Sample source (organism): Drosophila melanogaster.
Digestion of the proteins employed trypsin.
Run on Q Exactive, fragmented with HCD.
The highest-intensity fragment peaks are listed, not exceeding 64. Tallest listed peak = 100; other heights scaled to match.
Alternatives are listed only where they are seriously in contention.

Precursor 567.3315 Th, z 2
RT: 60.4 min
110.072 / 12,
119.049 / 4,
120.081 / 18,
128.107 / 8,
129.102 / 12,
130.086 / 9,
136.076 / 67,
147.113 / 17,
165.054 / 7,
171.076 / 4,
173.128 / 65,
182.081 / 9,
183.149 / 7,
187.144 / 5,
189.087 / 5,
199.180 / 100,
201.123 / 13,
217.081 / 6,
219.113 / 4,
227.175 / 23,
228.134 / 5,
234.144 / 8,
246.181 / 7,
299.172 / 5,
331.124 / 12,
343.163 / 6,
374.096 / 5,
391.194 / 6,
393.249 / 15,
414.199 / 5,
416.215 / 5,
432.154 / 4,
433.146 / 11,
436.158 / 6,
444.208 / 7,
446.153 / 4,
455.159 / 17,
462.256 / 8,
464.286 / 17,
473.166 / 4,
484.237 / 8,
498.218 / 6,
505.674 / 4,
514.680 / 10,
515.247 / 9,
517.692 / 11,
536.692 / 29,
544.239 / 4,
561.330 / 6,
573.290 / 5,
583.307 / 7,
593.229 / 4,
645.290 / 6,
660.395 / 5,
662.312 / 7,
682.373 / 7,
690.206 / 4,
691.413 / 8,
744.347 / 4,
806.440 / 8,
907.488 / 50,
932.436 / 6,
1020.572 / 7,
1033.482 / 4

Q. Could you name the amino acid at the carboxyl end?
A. Residue: lysine (K).

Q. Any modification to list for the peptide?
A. No modifications to list.

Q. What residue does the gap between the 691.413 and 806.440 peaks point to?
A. The residue mass of aspartate (D) is 115.027, which matches the gap of 115.027.

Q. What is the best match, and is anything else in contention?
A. IITDNIAFVK
Assignment confidence: high, 99%
Other contenders: n/a

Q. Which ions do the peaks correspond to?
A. {"y1 +K": 147.113, "y2 +V": 246.181, "y3 +F": 393.249, "y4 +A": 464.286, "y6 +NI": 691.413, "y7 +D": 806.440, "y8 +T": 907.488, "y9 +I": 1020.572, "b2 +II": 227.175, "y1-H2O": 129.102, "y1-NH3": 130.086, "a2": 199.180, "internal-NIA": 299.172, "internal-TDN": 331.124, "internal-DNI": 343.163, "internal-DNIA": 414.199, "internal-ITDN": 444.208, "imm(F)": 120.081}

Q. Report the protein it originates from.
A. Nucleolar protein 58 (nop5, Q9VM69), residues 198 to 207 (shared; other genes: 1).

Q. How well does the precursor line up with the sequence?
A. Calculated m/z: 567.3319; error: -0.7 ppm.